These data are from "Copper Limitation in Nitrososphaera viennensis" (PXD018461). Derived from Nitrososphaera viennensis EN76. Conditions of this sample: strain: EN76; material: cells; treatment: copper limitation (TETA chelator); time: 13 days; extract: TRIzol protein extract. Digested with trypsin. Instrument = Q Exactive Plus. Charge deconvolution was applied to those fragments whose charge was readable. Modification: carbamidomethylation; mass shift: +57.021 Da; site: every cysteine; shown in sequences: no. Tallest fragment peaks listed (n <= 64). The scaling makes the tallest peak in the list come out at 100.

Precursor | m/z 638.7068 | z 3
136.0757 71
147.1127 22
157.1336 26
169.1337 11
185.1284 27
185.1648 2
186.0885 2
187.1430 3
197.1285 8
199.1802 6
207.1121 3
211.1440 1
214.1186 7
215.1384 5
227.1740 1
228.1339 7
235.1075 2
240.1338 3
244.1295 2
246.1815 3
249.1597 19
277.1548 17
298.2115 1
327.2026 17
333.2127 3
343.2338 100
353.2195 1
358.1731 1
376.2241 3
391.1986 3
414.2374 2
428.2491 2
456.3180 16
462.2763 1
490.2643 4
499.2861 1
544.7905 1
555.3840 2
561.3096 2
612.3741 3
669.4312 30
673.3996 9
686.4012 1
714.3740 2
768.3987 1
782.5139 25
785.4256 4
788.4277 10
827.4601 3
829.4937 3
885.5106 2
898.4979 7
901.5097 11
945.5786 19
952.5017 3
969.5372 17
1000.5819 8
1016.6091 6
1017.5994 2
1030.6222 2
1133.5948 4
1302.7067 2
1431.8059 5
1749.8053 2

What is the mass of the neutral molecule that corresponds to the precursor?
Take the m/z, subtract 1.00728, multiply what remains by 3, and you get 1913.099 Da.

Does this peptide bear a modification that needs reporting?
None to report.

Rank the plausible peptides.
* LAIDKATNAAYLNVIPVK (prob. 0.99)

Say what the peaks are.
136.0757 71 imm Y
147.1127 22 y1
157.1336 26 a2
169.1337 11 internal PV-CO
185.1284 27 b2
185.1648 2 ?
186.0885 2 internal NA
187.1430 3 ?
197.1285 8 internal PV
199.1802 6 ?
207.1121 3 internal AY-CO
211.1440 1 internal IP
214.1186 7 internal NV
215.1384 5 ?
227.1740 1 ?
228.1339 7 internal LN
235.1075 2 internal AY
240.1338 3 ?
244.1295 2 internal DK
246.1815 3 y2
249.1597 19 internal YL-CO
277.1548 17 internal YL
298.2115 1 b3
327.2026 17 internal LNV
333.2127 3 ?
343.2338 100 y3
353.2195 1 ?
358.1731 1 internal ATNA
376.2241 3 ?
391.1986 3 internal YLN
414.2374 2 b8++
428.2491 2 internal AIDK
456.3180 16 y4
462.2763 1 ?
490.2643 4 internal YLNV
499.2861 1 ?
544.7905 1 ?
555.3840 2 y5
561.3096 2 ?
612.3741 3 b6
669.4312 30 y6
673.3996 9 ?
686.4012 1 ?
714.3740 2 ?
768.3987 1 ?
782.5139 25 y7
785.4256 4 ?
788.4277 10 ?
827.4601 3 b8
829.4937 3 ?
885.5106 2 ?
898.4979 7 b9
901.5097 11 ?
945.5786 19 y8
952.5017 3 b10-NH3
969.5372 17 b10
1000.5819 8 ?
1016.6091 6 y9
1017.5994 2 ?
1030.6222 2 ?
1133.5948 4 ?
1302.7067 2 ?
1431.8059 5 ?
1749.8053 2 ?

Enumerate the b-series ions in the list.
b2, b3, b6, b8, b9 and b10.

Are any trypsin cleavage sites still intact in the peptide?
n = 1; after K5.

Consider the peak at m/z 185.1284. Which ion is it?
m/z 185.1284 represents b2, namely the first 2 residues (LA), charge 1+.

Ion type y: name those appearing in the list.
y1, y2, y3, y4, y5, y6, y7, y8 and y9.